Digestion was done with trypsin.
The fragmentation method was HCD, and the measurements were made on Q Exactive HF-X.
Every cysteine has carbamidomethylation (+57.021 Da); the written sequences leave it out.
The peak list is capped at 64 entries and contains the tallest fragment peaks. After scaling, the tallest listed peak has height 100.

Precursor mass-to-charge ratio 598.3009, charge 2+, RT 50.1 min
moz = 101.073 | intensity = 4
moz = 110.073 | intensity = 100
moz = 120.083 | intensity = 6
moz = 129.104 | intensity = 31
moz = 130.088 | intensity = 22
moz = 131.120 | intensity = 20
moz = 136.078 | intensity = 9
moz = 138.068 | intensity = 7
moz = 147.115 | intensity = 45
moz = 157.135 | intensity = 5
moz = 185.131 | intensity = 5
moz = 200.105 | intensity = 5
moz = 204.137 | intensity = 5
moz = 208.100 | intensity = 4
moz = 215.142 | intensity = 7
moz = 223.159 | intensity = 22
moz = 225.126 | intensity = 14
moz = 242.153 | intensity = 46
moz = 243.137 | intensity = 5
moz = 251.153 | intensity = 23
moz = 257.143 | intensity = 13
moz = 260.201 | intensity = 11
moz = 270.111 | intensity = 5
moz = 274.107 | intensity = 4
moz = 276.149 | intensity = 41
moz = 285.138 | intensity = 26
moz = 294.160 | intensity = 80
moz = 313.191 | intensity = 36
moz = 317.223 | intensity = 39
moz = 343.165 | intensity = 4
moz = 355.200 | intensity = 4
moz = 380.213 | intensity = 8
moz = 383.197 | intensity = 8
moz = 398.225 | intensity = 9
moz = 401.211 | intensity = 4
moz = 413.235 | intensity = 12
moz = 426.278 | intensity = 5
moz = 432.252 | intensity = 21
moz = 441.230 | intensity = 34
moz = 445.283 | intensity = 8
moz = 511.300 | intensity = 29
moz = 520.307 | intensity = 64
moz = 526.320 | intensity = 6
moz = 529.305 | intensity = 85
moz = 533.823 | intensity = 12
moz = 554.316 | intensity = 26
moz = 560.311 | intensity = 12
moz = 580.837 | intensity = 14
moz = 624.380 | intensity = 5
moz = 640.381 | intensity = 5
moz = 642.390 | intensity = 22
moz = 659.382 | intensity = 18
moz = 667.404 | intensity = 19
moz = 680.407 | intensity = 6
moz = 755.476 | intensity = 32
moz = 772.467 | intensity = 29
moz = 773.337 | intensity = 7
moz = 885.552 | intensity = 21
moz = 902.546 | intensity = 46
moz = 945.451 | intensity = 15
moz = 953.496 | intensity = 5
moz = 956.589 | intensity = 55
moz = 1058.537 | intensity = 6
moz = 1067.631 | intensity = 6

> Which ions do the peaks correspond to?
* 110.073 = H immonium
* 147.115 = y1
* 129.104 = y1-H2O
* 251.153 = b2
* 223.159 = a2
* 130.088 = y1-NH3
* 945.451 = y7
* 260.201 = y2
* 398.225 = b3
* 136.078 = Y immonium
* 380.213 = b3-H2O
* 773.337 = b6
* 1058.537 = y8
* 120.083 = F immonium

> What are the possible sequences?
HLFMEDYLK [very strong, 99%]

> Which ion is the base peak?
The identity of the m/z 110.073 peak is H immonium: the immonium ion of histidine.